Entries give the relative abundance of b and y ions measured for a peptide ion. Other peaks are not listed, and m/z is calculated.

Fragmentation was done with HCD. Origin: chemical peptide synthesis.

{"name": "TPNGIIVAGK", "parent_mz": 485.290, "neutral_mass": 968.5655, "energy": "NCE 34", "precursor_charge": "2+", "x": [147.113, 199.108, 204.134, 244.166, 275.171, 370.172, 374.240, 434.766, 483.256, 487.324, 596.340, 600.408, 657.429, 695.409, 771.472, 868.525], "rel": [69, 75, 60, 29, 76, 12, 50, 94, 16, 65, 9, 10, 67, 9, 100, 22], "ion": ["y1", "b2", "y2", "y5(2+)", "y3", "b4", "y4", "y9(2+)", "b5", "y5", "b6", "y6", "y7", "b7", "y8", "y9"]}

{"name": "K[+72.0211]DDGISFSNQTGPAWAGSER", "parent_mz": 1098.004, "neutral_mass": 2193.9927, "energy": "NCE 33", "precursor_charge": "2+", "x": [175.119, 304.162, 316.150, 391.194, 431.177, 448.215, 488.199, 519.252, 601.283, 688.315, 705.331, 776.369, 873.421, 930.443, 1031.490, 1159.549, 1273.592, 1360.624, 1490.676, 1507.692, 1594.724, 1707.808, 1764.830], "rel": [42, 8, 45, 11, 27, 62, 44, 87, 11, 8, 44, 5, 48, 100, 75, 31, 35, 78, 9, 38, 92, 8, 5], "ion": ["y1", "y2", "b2", "y3", "b3", "y4", "b4", "y5", "b5", "b6", "y6", "y7", "y8", "y9", "y10", "y11", "y12", "y13", "b14", "y14", "y15", "y16", "y17"]}

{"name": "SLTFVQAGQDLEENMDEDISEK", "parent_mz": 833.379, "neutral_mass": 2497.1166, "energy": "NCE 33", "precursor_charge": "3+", "x": [147.113, 201.123, 276.155, 302.171, 363.187, 476.271, 591.298, 676.366, 720.341, 835.368, 966.408, 1080.451, 1209.494], "rel": [68, 87, 65, 41, 89, 32, 36, 19, 33, 100, 42, 28, 20], "ion": ["y1", "b2", "y2", "b3", "y3", "y4", "y5", "b6", "y6", "y7", "y8", "y9", "y10"]}

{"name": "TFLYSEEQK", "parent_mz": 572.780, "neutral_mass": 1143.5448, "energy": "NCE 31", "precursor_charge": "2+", "x": [147.113, 249.123, 267.132, 275.171, 362.207, 392.180, 404.214, 533.257, 620.289, 783.352, 896.436, 1043.504], "rel": [25, 100, 1, 20, 13, 1, 9, 8, 38, 55, 64, 4], "ion": ["y1", "b2", "y4(2+)", "y2", "b3", "y6(2+)", "y3", "y4", "y5", "y6", "y7", "y8"]}

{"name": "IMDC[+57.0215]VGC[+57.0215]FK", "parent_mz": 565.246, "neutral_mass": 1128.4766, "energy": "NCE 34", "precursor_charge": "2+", "x": [147.113, 245.132, 294.181, 360.159, 454.212, 511.233, 610.302, 770.332, 885.359, 1016.400], "rel": [12, 12, 15, 6, 13, 52, 25, 38, 100, 51], "ion": ["y1", "b2", "y2", "b3", "y3", "y4", "y5", "y6", "y7", "y8"]}

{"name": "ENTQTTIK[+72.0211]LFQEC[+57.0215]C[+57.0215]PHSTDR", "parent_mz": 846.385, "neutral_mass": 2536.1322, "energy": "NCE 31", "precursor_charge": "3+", "x": [175.119, 244.093, 290.146, 345.140, 356.672, 391.194, 436.688, 473.199, 478.226, 494.751, 551.293, 574.247, 615.284, 624.827, 712.337, 775.330, 1030.464], "rel": [100, 36, 9, 25, 2, 18, 2, 1, 56, 11, 2, 5, 11, 2, 72, 4, 5], "ion": ["y1", "b2", "y2", "b3", "y6(2+)", "y3", "y7(2+)", "b4", "y4", "b8(2+)", "b9(2+)", "b5", "y5", "b10(2+)", "y6", "y12(2+)", "b16(2+)"]}

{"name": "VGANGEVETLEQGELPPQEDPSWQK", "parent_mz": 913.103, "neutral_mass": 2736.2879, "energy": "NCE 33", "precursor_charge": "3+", "x": [147.113, 157.097, 228.134, 275.171, 323.171, 461.251, 528.241, 557.762, 606.288, 627.310, 645.336, 756.352, 760.362, 970.484, 1099.527, 1114.516, 1211.569, 1227.585, 1413.649], "rel": [26, 6, 6, 6, 5, 9, 7, 19, 89, 7, 69, 5, 6, 7, 11, 35, 100, 7, 7], "ion": ["y1", "b2", "b3", "y2", "y5(2+)", "y3", "b6", "y9(2+)", "y10(2+)", "b7", "y5", "b8", "y6", "b10", "b11", "y9", "y10", "b12", "b14"]}